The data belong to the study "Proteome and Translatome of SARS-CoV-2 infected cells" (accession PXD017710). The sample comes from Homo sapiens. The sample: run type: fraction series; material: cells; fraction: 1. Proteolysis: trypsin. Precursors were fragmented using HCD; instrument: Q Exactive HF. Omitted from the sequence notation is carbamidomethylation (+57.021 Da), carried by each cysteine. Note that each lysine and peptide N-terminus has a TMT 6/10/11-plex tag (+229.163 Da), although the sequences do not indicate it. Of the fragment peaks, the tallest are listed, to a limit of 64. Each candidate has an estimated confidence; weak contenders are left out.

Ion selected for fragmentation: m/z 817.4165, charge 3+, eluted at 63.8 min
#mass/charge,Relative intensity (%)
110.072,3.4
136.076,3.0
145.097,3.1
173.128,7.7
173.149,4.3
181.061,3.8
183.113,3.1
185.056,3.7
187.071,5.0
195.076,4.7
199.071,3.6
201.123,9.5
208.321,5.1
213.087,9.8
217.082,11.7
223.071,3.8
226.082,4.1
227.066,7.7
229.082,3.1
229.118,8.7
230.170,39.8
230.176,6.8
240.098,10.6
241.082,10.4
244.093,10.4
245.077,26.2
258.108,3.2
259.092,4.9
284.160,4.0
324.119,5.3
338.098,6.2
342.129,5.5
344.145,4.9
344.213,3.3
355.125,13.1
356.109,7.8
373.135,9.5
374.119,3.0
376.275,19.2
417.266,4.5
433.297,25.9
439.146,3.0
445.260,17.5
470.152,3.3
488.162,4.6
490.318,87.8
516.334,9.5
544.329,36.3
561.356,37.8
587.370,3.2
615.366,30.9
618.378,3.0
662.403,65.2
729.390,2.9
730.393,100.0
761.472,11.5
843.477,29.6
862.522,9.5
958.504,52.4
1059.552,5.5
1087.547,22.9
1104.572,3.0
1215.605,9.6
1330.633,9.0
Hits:
* GGTVADLDEQDEETVTAGGK - very high, 99%
Modified residues: only the fixed ones
Chemical formula: C96[13C]8H170N24[15N]2O41
Monoisotopic mass: 2449.2226 Da
Explained intensity: 89%
Backbone bonds with an ion: 17 of 19
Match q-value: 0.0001
Residues whose order the peaks leave open: G1-G2
Matched peaks: int TV-CO at 173.128, int TV-H2O at 183.113, int AD at 187.071, int TV at 201.123, int DE-CO at 217.082, int DE-H2O at 227.066, int DL at 229.118, tag ion at 230.170, int EQ-H2O at 240.098, int EE-H2O at 241.082, int QD at 244.093, int DE at 245.077, int EQ at 258.108, int EE at 259.092, int DLD at 344.145, b_2 at 344.213, int DEQ-H2O at 355.125, int DEE-H2O at 356.109, int DEQ at 373.135, int DEE at 374.119, y_1 at 376.275, a_3 at 417.266, y_2 at 433.297, b_3 at 445.260, int DEQD at 488.162, y_3 at 490.318, a_4 at 516.334, b_4 at 544.329, y_4 at 561.356, a_5 at 587.370, b_5 at 615.366, y_5 at 662.403, b_6 at 730.393, y_6 at 761.472, b_7 at 843.477, y_7 at 862.522, b_8 at 958.504, a_9 at 1059.552, b_9 at 1087.547, b_10 at 1215.605, b_11 at 1330.633